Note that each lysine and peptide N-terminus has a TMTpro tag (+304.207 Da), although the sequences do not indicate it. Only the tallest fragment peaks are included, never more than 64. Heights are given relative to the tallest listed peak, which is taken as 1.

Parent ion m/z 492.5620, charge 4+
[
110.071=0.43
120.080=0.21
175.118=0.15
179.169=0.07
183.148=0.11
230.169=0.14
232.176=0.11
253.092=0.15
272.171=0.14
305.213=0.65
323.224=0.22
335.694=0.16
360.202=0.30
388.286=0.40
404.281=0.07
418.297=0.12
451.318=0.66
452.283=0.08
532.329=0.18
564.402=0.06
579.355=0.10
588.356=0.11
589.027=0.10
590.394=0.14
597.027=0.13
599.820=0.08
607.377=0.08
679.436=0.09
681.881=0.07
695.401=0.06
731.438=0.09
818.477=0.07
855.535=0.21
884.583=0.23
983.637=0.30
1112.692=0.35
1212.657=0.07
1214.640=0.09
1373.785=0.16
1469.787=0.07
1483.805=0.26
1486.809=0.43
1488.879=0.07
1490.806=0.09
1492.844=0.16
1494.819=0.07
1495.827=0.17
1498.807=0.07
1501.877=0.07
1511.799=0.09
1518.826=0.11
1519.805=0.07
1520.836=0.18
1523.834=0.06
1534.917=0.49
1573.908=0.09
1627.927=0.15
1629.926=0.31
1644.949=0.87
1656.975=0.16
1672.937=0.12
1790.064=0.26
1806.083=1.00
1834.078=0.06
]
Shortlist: {"FKVETFRK": 0.99}
Modified residues: only the fixed ones | Chemical formula: C74[13C]21H154N16[15N]6O21 | Error: +0.2 ppm | Backbone bonds with an ion: 5 of 7 | Protein match: Phosphatidylethanolamine-binding protein 1 (Pebp1, P70296) | Residues: 149-156 | Protein's organism: Mus musculus | Measured neutral mass: 1966.219 Da | Order taken from the database: V3-E4, F6-R7
Ions assigned: Imm-F 120.080, intact tag 305.213, y1 451.318, b1 452.283, y2-NH3 590.394, b5++ 607.377, y4 855.535, b2 884.583, b4 1112.692

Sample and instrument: The sample was taken from Mus musculus. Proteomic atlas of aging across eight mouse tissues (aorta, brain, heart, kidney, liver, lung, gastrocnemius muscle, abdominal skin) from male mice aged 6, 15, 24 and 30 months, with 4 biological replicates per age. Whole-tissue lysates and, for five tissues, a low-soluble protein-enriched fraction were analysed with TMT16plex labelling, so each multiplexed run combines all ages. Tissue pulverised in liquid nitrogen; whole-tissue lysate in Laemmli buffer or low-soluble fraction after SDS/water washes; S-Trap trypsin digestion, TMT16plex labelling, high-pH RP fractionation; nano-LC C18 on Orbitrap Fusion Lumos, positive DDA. Sample details: strain: C57BL/6J; genotype: wild type; mixed in run: ages 6, 15, 24 and 30 months. The proteins underwent trypsin digestion. Spectra were acquired on Orbitrap Fusion Lumos.